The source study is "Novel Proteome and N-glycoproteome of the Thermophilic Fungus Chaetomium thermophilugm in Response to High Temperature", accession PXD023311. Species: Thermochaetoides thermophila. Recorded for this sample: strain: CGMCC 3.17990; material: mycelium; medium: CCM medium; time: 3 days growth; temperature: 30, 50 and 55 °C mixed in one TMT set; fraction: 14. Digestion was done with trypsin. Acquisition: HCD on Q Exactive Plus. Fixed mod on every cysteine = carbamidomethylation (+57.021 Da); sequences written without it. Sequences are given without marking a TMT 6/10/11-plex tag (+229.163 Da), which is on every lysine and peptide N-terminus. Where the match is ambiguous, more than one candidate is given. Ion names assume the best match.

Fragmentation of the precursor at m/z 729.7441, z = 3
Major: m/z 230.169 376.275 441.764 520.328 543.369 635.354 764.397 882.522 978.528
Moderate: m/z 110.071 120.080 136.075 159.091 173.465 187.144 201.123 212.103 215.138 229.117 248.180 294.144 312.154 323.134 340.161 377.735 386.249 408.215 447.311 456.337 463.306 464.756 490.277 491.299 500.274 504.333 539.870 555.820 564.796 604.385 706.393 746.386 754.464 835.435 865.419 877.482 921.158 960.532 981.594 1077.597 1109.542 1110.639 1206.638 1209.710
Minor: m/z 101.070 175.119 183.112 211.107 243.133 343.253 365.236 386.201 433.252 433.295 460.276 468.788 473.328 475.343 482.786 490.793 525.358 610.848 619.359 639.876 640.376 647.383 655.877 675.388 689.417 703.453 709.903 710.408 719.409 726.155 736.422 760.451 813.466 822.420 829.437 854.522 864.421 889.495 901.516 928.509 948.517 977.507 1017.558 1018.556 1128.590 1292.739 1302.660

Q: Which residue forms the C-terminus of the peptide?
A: Lysine (K).

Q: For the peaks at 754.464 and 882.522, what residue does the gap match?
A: The step is 128.058; glutamine (Q) has residue mass 128.059 and matches it.

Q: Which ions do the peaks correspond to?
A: {"376.275": "y1", "463.306": "y2", "520.328": "y3", "635.354": "y4", "764.397": "y5", "877.482": "y6", "978.528": "y7", "1077.597": "y8", "1206.638": "y9", "343.253": "b1", "456.337": "b2", "543.369": "b3", "754.464": "b5", "882.522": "b6", "981.594": "b7", "1110.639": "b8", "1209.710": "b9", "746.386": "y5-H2O", "525.358": "b3-H2O", "1292.739": "b10-H2O", "854.522": "a6", "183.112": "internal IS-H2O", "187.144": "internal TL-CO", "201.123": "internal IS", "211.107": "internal VE-H2O", "212.103": "internal PN", "215.138": "internal TL", "229.117": "internal VE", "243.133": "internal LE", "340.161": "internal PNQ", "101.070": "immonium Q", "230.169": "whole tag"}

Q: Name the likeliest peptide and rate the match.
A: LISPNQVEVTLEDGSK, probability 0.99

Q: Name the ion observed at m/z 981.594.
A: The peak at m/z 981.594 comes from b7, that is, the first 7 residues (LISPNQV), charge 1+.

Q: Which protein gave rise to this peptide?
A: Glutathione reductase (CTHT_0001910, G0RZ70, Chaetomium thermophilum), residues 121 to 136.